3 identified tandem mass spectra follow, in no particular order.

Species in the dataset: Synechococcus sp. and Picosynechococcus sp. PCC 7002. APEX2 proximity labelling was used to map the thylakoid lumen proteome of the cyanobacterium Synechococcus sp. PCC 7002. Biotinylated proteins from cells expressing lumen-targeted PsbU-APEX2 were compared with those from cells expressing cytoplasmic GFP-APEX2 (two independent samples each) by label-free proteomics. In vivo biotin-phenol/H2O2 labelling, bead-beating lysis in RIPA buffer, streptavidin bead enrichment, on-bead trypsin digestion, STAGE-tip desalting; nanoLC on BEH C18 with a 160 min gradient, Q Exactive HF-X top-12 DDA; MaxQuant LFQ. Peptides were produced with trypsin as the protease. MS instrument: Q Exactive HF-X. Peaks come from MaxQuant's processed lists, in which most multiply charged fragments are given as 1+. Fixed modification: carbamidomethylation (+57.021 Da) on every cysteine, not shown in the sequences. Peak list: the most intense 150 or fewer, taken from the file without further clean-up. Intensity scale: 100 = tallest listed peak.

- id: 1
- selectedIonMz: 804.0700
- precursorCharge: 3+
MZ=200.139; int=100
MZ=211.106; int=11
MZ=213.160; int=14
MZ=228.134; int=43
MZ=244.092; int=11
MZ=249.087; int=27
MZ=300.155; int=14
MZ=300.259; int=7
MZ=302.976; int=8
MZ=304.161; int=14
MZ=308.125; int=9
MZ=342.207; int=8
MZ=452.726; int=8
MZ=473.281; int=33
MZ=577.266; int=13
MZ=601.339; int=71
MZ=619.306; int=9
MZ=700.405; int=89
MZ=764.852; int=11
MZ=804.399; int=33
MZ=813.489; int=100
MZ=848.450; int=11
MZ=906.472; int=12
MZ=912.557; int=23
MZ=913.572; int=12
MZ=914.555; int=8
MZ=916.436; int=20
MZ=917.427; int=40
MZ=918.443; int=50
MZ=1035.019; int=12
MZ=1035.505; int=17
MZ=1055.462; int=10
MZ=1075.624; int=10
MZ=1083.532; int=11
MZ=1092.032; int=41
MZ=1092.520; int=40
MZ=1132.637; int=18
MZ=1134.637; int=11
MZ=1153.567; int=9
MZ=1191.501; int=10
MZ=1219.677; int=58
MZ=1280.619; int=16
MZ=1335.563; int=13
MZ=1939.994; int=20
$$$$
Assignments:
473.281,y(4)
601.339,y(5) +Q
700.405,y(6) +V
813.489,y(7) +L
912.557,y(8) +V
1075.624,y(9) +Y
1132.637,y(10) +G
1219.677,y(11) +S
1939.994,y(17)
1035.019,y(18)^2 +E
1092.032,y(19)^2 +N
228.134,b(2) +NL
1335.563,b(12)
1083.532,y(19)-NH3^2
211.106,b(2)-NH3
200.139,a(2)
213.160,internal-VL
244.092,internal-NE
308.125,internal-SGY
Top candidate: NLNEEDLQNVSGYVLVQAQVR, carrying a sodium ion in place of a proton (+21.982 Da) at an undetermined site (0.90)

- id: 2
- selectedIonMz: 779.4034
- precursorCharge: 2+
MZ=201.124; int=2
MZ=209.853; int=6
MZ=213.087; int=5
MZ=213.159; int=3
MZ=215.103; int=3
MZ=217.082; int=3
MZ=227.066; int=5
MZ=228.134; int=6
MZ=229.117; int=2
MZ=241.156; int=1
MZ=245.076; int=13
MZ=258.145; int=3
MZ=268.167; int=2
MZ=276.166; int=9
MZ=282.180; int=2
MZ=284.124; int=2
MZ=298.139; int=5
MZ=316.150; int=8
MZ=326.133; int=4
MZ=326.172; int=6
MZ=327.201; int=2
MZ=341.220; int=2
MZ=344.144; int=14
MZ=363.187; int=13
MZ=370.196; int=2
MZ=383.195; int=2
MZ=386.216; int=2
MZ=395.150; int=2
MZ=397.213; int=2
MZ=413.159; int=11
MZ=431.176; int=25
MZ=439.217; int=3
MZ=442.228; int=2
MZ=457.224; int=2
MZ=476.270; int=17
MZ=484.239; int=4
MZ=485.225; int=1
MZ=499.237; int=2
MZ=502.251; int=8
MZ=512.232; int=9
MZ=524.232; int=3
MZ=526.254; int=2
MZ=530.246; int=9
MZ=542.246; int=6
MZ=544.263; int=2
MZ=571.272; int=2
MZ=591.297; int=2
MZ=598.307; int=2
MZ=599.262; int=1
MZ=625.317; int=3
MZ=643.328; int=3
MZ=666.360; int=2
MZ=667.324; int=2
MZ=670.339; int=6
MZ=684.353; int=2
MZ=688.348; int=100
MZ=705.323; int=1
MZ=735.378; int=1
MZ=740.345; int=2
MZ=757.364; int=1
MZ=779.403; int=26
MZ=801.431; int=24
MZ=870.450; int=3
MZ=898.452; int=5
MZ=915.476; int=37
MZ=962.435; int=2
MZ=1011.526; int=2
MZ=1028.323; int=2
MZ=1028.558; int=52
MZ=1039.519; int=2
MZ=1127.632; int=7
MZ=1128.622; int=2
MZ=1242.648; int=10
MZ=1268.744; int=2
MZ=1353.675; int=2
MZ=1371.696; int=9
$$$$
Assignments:
363.187,y(3) +SEK
476.270,y(4) +L
591.297,y(5) +D
688.348,y(6) +P
801.431,y(7) +I
915.476,y(8) +N
1028.558,y(9) +L
1127.632,y(10) +V
1242.648,y(11) +D
1371.696,y(12) +E
316.150,b(3) +SVE
431.176,b(4) +D
530.246,b(5) +V
643.328,b(6) +L
757.364,b(7) +N
870.450,b(8) +I
258.145,y(2)-H2O
670.339,y(6)-H2O
898.452,y(8)-NH3
1011.526,y(9)-NH3
1353.675,y(12)-H2O
298.139,b(3)-H2O
512.232,b(5)-H2O
625.317,b(6)-H2O
740.345,b(7)-NH3
502.251,a(5)
779.403,precursor^2
201.124,internal-LS
213.087,internal-PD
213.159,internal-VL
215.103,internal-DV
217.082,internal-SE
227.066,internal-ED-H2O
228.134,internal-LN
229.117,internal-VE
245.076,internal-ED
326.133,internal-VED-H2O
326.172,internal-IPD
327.201,internal-VLN
341.220,internal-LNI
344.144,internal-VED
442.228,internal-DVLN
457.224,internal-EDVL
542.246,internal-PDLSE
Top candidate: SVEDVLNIPDLSEK (0.99)

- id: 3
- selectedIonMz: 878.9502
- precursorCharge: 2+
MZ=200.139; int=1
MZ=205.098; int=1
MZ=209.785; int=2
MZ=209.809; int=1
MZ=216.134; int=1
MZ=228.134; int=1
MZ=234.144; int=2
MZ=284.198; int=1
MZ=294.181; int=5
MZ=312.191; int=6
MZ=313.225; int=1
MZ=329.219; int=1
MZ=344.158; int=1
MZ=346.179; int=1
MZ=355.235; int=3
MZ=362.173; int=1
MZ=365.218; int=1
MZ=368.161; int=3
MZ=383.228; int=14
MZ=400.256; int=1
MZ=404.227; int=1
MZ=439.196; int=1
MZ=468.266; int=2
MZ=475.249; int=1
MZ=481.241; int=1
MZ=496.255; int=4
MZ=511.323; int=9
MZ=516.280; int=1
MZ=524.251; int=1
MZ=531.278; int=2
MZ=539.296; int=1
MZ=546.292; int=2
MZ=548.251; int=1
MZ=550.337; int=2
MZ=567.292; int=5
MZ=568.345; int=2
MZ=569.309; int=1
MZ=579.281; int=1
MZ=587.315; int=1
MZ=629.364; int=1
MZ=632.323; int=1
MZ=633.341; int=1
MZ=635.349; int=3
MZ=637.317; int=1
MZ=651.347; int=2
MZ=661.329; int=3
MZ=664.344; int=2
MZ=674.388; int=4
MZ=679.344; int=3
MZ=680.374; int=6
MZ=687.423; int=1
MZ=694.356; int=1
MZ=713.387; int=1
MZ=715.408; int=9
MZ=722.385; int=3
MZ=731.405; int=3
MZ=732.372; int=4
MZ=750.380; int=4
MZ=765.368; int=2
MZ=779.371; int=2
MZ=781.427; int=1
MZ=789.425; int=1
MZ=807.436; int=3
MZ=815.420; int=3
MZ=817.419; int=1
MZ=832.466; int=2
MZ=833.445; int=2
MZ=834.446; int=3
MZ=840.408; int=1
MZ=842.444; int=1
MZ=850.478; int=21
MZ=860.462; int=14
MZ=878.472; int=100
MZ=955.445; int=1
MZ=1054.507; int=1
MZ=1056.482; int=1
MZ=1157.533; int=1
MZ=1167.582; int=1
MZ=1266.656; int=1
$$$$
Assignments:
234.144,y(2) +SK
531.278,y(5) +PAE
632.323,y(6) +T
840.408,y(8) +HA
955.445,y(9) +D
1054.507,y(10) +V
1167.582,y(11) +L
1266.656,y(12) +V
205.098,b(2) +FG
216.134,y(2)-H2O
Top candidate: FGIGDVLVDHATPAESK at M+1 (0.85)